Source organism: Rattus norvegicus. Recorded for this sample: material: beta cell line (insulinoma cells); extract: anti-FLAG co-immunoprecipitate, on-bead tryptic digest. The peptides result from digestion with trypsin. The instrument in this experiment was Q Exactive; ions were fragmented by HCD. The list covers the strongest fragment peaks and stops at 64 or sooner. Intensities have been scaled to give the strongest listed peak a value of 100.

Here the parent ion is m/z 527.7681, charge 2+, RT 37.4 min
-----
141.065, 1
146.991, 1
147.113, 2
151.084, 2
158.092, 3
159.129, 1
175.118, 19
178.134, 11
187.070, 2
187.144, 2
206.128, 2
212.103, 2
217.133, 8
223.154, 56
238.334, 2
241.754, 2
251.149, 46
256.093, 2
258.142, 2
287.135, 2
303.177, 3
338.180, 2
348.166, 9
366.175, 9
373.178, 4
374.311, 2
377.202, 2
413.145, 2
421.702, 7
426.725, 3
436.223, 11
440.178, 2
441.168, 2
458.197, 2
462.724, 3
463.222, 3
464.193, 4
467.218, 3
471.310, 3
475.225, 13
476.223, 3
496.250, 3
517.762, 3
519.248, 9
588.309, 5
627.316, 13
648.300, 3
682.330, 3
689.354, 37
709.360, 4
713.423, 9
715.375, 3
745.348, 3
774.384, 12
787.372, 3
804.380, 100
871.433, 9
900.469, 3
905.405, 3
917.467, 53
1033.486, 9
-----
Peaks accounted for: 804.38 = y7, 223.15 = a2, 917.47 = y8, 251.15 = b2, 689.35 = y6, 175.12 = y1, 475.23 = y4, 348.17 = b3-H2O, 366.18 = b3, 519.25 = precursor-NH3²⁺, 588.31 = y5, 467.22 = b4, 158.09 = y1-NH3, 338.18 = a3, 287.14 = y2-NH3, 458.20 = y4-NH3
Rank 1: HLDTIGNER (99%)
Modifications: none
Molecular formula: C43H71N15O16
Monoisotopic mass: 1053.5203 Da
Precursor mass error: +1.3 ppm
Intensity explained: 67%
Bond coverage: 6 of 8
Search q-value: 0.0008
Source protein: ATP-dependent RNA helicase (Ddx31, A6JTQ2)
Organism: Rattus norvegicus